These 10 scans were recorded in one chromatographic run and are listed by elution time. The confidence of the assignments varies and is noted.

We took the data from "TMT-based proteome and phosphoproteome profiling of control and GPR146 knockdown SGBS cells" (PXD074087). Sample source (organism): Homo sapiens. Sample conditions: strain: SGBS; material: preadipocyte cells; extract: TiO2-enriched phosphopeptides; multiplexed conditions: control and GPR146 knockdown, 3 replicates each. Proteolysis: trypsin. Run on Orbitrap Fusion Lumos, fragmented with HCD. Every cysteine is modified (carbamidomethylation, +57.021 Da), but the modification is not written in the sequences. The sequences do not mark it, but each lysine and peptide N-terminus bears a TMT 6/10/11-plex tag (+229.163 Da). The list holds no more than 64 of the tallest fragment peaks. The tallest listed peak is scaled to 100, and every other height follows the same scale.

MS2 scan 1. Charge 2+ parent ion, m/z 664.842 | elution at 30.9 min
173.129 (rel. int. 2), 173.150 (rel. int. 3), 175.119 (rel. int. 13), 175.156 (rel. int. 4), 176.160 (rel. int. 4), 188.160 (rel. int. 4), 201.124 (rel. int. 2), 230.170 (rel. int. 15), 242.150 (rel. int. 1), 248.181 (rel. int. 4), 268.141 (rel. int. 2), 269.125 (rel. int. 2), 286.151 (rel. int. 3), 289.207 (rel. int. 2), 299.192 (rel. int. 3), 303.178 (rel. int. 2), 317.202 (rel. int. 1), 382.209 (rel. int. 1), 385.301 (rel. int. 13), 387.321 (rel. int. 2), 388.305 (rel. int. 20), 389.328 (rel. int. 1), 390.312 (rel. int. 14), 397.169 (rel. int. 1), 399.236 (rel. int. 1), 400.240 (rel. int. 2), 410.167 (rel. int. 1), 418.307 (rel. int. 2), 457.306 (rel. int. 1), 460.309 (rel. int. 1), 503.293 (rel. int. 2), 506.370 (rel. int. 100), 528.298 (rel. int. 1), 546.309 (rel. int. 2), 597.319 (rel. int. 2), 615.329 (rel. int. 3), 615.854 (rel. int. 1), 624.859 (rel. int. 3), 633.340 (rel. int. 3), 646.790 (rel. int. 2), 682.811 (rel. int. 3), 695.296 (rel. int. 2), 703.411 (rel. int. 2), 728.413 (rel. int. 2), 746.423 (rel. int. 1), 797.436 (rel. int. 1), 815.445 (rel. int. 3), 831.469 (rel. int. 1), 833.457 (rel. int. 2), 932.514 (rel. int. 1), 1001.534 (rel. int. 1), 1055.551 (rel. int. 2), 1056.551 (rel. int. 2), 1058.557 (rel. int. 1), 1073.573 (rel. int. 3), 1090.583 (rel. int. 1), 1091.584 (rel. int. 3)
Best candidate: S(ph)TQSLSLQR, fairly confident
Bond coverage: 6 of 8
Fragment matches: y1 at 175.119; whole tag at 230.170; y2-NH3 at 286.151; y2 at 303.178; b1 at 397.169; y3-NH3 at 399.236; b2-H3PO4 at 400.240; y4 at 503.293; b3-H3PO4 at 528.298; b4-H3PO4 at 615.329; precursor-H3PO4²⁺ at 615.854; b4-H2O at 695.296; y6 at 703.411; b5-H3PO4 at 728.413; b6-H3PO4 at 815.445; y7 at 831.469; y8 at 932.514

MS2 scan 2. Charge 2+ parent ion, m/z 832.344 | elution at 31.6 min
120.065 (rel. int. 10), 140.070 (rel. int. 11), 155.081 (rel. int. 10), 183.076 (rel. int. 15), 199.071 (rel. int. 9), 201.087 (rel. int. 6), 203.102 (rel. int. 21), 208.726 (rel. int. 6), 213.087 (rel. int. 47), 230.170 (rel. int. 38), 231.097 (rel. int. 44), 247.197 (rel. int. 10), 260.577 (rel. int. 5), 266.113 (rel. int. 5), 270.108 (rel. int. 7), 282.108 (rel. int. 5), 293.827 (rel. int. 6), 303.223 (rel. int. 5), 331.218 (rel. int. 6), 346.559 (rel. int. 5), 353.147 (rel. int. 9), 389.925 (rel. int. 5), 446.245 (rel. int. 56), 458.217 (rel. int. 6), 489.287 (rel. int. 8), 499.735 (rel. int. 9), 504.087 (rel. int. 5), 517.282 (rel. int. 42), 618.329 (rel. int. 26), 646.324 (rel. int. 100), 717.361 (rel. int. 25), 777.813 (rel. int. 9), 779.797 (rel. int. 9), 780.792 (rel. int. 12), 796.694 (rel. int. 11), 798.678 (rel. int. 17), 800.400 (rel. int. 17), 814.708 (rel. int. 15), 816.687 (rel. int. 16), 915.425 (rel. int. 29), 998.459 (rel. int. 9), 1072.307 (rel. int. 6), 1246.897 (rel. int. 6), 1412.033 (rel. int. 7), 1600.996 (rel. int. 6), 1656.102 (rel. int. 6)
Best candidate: TDAEAT(ph)DTEATET, fairly confident
Bond coverage: 6 of 12
Fragment matches: y1 at 120.065; internal AE-H2O at 183.076; internal AE at 201.087; whole tag at 230.170; y2-H2O at 231.097; a1 at 303.223; b1 at 331.218; b2 at 446.245; a3 at 489.287; b3 at 517.282; a4 at 618.329; b4 at 646.324; b5 at 717.361; b6-H3PO4 at 800.400; b7-H3PO4 at 915.425

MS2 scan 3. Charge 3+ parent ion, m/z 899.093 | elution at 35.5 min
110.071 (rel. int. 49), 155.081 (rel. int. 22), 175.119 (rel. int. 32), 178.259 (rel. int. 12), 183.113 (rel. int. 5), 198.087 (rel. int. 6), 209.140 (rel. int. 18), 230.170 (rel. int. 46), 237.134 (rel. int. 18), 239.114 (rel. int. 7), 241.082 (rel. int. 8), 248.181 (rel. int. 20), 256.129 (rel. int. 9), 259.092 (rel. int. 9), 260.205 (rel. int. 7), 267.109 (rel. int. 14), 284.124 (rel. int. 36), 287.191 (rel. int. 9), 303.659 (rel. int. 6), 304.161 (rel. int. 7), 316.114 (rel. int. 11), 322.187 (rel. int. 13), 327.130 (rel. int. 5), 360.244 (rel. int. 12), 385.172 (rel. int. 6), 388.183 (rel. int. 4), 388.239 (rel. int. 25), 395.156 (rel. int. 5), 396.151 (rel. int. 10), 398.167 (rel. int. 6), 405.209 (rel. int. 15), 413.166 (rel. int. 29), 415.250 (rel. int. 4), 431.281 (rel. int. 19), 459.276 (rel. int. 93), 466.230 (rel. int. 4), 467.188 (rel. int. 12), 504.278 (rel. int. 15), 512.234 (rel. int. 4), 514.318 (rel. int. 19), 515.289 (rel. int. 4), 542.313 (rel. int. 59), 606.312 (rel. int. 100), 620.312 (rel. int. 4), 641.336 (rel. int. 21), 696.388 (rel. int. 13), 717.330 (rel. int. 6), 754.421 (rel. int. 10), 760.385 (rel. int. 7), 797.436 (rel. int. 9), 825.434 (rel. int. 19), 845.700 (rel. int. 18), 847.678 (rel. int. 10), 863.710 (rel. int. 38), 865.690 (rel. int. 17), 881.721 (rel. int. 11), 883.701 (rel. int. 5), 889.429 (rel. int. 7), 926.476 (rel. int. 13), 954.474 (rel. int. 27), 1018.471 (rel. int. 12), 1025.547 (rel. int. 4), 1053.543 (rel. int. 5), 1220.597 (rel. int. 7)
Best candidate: GTAM(ox)PGEEVLES(ph)SQEALHVTER, tentative / GTAM(ox)PGEEVLESS(ph)QEALHVTER, tentative
The site of the modification is ambiguous.
Fragment matches (best match): imm. H at 110.071; internal PG at 155.081; y1 at 175.119; internal HV-CO at 209.140; whole tag at 230.170; internal HV at 237.134; internal EE-H2O at 241.082; internal EE at 259.092; internal PGE at 284.124; b1 at 287.191; y2 at 304.161; internal GEE at 316.114; internal ALH at 322.187; a2 at 360.244; y3-NH3 at 388.183; b2 at 388.239; y3 at 405.209; internal PGEE at 413.166; a3 at 431.281; b3 at 459.276; y4 at 504.278; internal PGEEV at 512.234; b4-CH4SO at 542.313; b4 at 606.312; y5 at 641.336; b6-CH4SO at 696.388; y6 at 754.421; b6 at 760.385; b7-CH4SO at 825.434; b7 at 889.429; b8-CH4SO at 954.474; b8 at 1018.471; b9-CH4SO at 1053.543

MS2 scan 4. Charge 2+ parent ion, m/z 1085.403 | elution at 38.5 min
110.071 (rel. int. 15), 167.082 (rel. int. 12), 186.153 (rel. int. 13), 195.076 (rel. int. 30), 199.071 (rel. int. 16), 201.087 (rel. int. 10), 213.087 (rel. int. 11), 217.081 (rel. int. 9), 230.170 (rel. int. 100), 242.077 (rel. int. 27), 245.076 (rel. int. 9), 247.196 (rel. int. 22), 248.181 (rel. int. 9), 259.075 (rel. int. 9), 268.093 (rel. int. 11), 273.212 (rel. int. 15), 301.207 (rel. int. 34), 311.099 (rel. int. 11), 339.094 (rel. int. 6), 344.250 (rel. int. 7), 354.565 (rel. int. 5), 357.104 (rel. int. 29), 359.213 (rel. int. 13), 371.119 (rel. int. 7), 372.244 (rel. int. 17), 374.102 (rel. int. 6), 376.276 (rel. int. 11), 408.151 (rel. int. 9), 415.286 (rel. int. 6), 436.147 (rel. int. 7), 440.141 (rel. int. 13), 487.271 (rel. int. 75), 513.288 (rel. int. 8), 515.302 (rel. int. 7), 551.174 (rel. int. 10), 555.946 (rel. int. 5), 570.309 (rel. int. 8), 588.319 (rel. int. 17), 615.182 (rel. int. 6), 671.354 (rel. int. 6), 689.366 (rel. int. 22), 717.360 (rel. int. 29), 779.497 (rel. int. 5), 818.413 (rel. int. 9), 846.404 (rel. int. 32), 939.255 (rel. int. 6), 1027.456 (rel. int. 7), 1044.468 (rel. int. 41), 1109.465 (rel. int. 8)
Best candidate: AADTEEM(ox)DIEM(ox)DS(ph)GDEA, fairly confident
Bond coverage: 6 of 16
Fragment matches: y2-H2O at 201.087; whole tag at 230.170; a1 at 273.212; b1 at 301.207; a2 at 344.250; b2 at 372.244; b3 at 487.271; b4-H2O at 570.309; b4 at 588.319; a5 at 689.366; b5 at 717.360; a6 at 818.413; b6 at 846.404; b8-CH4SO at 1044.468

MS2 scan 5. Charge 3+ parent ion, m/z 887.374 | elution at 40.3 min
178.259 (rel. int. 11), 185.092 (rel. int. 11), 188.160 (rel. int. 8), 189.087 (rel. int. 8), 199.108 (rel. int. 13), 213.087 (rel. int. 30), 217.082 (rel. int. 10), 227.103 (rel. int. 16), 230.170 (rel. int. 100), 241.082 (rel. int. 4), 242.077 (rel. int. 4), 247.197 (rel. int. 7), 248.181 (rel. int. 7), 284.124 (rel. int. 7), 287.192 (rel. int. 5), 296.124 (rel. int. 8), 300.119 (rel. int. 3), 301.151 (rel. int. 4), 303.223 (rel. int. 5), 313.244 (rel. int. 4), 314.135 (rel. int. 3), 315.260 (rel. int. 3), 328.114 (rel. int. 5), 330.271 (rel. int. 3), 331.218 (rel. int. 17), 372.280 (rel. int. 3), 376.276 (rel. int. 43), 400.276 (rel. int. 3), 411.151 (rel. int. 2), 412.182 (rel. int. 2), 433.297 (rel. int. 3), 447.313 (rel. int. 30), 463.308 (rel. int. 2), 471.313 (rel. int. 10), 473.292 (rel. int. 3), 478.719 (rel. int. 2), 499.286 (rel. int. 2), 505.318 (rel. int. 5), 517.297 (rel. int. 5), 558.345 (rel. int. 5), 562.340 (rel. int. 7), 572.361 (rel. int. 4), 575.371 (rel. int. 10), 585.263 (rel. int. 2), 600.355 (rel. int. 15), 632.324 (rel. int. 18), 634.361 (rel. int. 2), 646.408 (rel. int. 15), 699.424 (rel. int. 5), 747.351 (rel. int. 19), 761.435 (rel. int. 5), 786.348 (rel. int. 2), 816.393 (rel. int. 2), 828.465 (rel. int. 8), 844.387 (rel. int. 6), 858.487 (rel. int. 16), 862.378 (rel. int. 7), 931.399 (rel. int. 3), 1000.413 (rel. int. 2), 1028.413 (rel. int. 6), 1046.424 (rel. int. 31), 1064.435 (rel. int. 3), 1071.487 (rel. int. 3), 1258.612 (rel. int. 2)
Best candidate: TWDDDSDPES(ph)ETDPDAQAK, doubtful / TWDDDSDPESET(ph)DPDAQAK, doubtful / TWDDDS(ph)DPESETDPDAQAK, doubtful
The site of the modification is ambiguous.
Fragment matches (best match): whole tag at 230.170; internal PDA at 284.124; internal TDP-H2O at 296.124; internal SDP at 300.119; a1 at 303.223; internal TDP at 314.135; internal DPD at 328.114; b1 at 331.218; y1 at 376.276; internal PDAQ at 412.182; y2 at 447.313; b2-H2O at 499.286; b2 at 517.297; y3-NH3 at 558.345; y3 at 575.371; b3 at 632.324; y4 at 646.408; b4 at 747.351; y5 at 761.435; y6 at 858.487; b5 at 862.378; b6-H2O at 931.399; b7-H2O at 1046.424; b7 at 1064.435

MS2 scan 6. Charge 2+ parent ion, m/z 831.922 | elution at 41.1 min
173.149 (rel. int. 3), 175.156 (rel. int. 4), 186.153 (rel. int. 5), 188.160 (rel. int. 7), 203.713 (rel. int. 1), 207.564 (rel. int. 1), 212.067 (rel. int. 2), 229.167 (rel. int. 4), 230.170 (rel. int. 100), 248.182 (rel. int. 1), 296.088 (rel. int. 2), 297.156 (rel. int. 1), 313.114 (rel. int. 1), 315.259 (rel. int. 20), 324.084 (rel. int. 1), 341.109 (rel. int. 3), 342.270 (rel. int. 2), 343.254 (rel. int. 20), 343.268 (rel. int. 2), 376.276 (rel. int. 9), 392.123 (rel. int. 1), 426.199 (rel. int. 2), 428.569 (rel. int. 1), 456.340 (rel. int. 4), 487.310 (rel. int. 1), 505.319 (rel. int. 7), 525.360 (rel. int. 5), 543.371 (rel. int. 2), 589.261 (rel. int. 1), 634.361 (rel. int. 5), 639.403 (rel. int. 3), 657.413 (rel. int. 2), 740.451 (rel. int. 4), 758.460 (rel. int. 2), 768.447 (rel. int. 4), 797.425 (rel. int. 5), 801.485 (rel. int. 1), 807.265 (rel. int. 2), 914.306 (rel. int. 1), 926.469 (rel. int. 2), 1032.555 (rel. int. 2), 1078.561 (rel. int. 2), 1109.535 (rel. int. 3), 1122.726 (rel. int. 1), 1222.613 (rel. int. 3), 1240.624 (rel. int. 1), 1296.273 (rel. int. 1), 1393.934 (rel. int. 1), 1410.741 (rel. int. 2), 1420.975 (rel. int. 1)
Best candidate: ILS(ph)NEYEEK, confident
Bond coverage: 7 of 8
Fragment matches: whole tag at 230.170; a1 at 315.259; b1 at 343.254; y1 at 376.276; b2 at 456.340; y2-H2O at 487.310; y2 at 505.319; b3-H3PO4 at 525.360; y3 at 634.361; b4-H3PO4 at 639.403; b5-H3PO4 at 768.447; y4 at 797.425; y5 at 926.469; y7-H3PO4 at 1109.535; y8-H3PO4 at 1222.613

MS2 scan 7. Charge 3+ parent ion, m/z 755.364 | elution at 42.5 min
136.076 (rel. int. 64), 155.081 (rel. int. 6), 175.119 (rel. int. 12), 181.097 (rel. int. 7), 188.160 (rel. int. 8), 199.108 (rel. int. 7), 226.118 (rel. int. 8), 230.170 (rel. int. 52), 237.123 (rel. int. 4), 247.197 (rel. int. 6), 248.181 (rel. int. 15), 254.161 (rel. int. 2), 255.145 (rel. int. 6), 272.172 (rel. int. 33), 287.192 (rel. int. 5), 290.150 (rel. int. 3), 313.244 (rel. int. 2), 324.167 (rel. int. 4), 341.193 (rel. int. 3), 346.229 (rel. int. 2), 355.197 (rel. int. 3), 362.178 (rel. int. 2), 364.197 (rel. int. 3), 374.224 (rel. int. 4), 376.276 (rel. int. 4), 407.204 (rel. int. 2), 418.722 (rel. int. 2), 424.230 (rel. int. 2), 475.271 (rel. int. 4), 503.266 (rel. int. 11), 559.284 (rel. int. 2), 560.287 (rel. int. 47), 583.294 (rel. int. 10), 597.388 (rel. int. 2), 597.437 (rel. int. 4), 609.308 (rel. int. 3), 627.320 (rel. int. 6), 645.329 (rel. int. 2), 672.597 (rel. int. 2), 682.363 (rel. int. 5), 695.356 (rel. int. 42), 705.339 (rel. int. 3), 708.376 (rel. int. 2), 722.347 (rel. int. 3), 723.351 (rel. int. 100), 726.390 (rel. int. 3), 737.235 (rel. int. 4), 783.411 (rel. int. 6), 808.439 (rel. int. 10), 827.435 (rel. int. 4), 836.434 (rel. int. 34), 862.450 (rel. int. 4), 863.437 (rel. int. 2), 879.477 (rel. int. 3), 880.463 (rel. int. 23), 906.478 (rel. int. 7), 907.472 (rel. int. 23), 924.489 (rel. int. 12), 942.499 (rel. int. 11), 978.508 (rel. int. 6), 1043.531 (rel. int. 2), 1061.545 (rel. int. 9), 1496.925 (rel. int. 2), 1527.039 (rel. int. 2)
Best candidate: GSEGYLAATYPTVGQTS(ph)PR, fairly confident
Bond coverage: 10 of 18
Fragment matches: imm. Y at 136.076; y1 at 175.119; internal PT-H2O at 181.097; internal PT at 199.108; whole tag at 230.170; y2-H2O at 254.161; y2-NH3 at 255.145; y2 at 272.172; b1 at 287.192; y3-H3PO4 at 341.193; a2 at 346.229; internal PTVG at 355.197; b2 at 374.224; a3 at 475.271; b3 at 503.266; b4 at 560.287; y6-H3PO4 at 627.320; a5 at 695.356; b5-H2O at 705.339; b5 at 723.351; y7-H3PO4 at 726.390; a6 at 808.439; y8-H3PO4 at 827.435; b6 at 836.434; a7 at 879.477; b7 at 907.472; y9-H3PO4 at 924.489; b8 at 978.508; b9-H2O at 1061.545

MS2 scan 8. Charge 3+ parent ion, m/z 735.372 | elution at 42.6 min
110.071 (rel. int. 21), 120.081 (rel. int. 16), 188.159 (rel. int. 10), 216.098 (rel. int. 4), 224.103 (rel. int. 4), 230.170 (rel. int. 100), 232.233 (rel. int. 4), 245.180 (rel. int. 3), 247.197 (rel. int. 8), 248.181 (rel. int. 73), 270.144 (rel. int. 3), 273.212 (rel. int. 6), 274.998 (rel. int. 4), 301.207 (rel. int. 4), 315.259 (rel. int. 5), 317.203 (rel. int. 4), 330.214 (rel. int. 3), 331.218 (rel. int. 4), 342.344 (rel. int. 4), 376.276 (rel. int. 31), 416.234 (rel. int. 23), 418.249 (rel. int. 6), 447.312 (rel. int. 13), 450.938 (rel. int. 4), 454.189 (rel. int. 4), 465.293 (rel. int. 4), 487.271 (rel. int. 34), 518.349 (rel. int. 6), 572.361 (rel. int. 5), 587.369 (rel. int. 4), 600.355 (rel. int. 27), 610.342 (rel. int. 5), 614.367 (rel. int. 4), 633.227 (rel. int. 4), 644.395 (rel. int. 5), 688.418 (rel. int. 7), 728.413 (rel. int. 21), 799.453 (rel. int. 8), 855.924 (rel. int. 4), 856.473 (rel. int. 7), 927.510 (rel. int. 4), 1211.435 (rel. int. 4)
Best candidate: ADALQAGASQFETS(ph)AAK, leaning / ADALQAGASQFET(ph)SAAK, doubtful
The site of the modification is ambiguous.
Fragment matches (best match): imm. F at 120.081; internal SQ at 216.098; whole tag at 230.170; a1 at 273.212; b1 at 301.207; y1 at 376.276; b2 at 416.234; y2 at 447.312; b3 at 487.271; y3 at 518.349; a4 at 572.361; y4-H3PO4 at 587.369; b4 at 600.355; y5-H3PO4 at 688.418; b5 at 728.413; b6 at 799.453; b7 at 856.473; b8 at 927.510

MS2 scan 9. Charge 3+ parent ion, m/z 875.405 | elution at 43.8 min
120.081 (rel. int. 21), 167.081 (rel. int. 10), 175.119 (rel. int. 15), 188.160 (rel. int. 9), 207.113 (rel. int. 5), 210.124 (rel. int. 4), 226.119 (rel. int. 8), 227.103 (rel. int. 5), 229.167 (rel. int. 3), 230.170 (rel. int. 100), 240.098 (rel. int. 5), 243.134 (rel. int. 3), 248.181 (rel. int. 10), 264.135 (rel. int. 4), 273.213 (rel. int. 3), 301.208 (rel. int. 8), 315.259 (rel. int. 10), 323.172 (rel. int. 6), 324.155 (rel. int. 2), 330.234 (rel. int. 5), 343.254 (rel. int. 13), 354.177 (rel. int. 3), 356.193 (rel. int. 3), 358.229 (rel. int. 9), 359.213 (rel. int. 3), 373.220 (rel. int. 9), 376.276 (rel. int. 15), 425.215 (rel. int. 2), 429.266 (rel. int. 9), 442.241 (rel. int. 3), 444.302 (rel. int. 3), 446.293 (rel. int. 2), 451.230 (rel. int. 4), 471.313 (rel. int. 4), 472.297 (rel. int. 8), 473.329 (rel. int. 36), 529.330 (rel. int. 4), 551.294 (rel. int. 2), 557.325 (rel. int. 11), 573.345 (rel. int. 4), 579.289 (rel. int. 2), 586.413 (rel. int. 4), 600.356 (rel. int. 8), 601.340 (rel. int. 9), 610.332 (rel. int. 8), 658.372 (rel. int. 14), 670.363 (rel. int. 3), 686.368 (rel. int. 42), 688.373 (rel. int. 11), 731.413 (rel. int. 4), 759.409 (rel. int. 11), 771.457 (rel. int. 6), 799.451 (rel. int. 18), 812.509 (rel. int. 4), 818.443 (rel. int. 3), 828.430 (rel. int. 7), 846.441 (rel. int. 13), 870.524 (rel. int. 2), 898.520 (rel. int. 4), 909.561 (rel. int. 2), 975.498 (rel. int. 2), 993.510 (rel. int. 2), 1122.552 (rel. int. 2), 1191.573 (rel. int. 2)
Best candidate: LEESASFESLS(ph)PSSRPAS(ph)PTR, doubtful / LEESASFES(ph)LSPSSRPAS(ph)PTR, doubtful / LEESASFESLSPSS(ph)RPAS(ph)PTR, doubtful / LEESASFESLSPS(ph)SRPAS(ph)PTR, doubtful
The site of the modification is ambiguous.
Fragment matches (best match): imm. F at 120.081; y1 at 175.119; whole tag at 230.170; a1 at 315.259; b1 at 343.254; y3-NH3 at 356.193; y3 at 373.220; y4-H3PO4 at 442.241; a2 at 444.302; b2 at 472.297; a3 at 573.345; b3 at 601.340; y6-H3PO4 at 610.332; b4-H2O at 670.363; b4 at 688.373; a5 at 731.413; b5 at 759.409; a6 at 818.443; b6-H2O at 828.430; b6 at 846.441; b7-H2O at 975.498; b7 at 993.510; b8 at 1122.552; b9-H2O at 1191.573

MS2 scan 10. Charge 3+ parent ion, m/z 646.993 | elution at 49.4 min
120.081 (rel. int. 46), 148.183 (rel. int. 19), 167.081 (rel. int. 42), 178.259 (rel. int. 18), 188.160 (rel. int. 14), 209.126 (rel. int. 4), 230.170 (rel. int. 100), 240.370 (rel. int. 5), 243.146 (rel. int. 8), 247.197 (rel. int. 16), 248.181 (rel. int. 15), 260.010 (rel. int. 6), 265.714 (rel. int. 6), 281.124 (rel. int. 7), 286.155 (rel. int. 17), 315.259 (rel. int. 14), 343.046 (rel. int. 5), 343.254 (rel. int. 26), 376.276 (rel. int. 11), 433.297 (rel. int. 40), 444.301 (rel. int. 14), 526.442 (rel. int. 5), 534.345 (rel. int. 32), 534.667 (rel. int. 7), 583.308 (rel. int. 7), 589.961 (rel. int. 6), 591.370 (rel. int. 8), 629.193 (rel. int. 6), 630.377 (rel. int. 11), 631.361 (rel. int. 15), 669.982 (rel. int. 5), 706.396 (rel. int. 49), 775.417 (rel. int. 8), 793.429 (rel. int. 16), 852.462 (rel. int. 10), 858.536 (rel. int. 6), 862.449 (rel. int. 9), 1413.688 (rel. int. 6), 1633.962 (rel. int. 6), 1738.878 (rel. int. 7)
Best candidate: LTFDSSFS(ph)PNTGK, fairly confident / LTFDSS(ph)FSPNTGK, doubtful
The site of the modification is ambiguous.
Bond coverage: 8 of 12
Fragment matches (best match): imm. F at 120.081; whole tag at 230.170; a1 at 315.259; b1 at 343.254; y1 at 376.276; y2 at 433.297; b2 at 444.301; y3 at 534.345; b3 at 591.370; y4-H2O at 630.377; y4-NH3 at 631.361; b4 at 706.396; b5-H2O at 775.417; b5 at 793.429; b6-H2O at 862.449